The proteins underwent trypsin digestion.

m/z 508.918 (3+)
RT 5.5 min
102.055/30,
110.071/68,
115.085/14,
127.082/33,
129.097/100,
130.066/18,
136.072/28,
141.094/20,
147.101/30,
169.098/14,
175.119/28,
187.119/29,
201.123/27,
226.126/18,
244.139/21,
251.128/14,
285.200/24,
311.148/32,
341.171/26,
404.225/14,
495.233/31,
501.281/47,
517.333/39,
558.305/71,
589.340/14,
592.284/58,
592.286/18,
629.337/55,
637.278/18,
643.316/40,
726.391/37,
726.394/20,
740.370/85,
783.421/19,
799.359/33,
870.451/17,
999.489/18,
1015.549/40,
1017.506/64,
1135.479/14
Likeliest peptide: DKGEAGPSGPAGPTGAR - confident
Elemental formula: C62H101N21O24
Theoretical neutral mass: 1523.7328 Da
Share of listed intensity explained: 27%
Bond coverage: 8 of 16
Neutral mass: 1523.732 Da
Fragment ions: 558.305 y(6) | 629.337 y(7) | 501.281 y(5) | 726.391 y(8) | 799.359 b(9) | 102.055 E immonium | 175.119 y(1) | 783.421 y(9) | 870.451 y(10) | 404.225 y(4)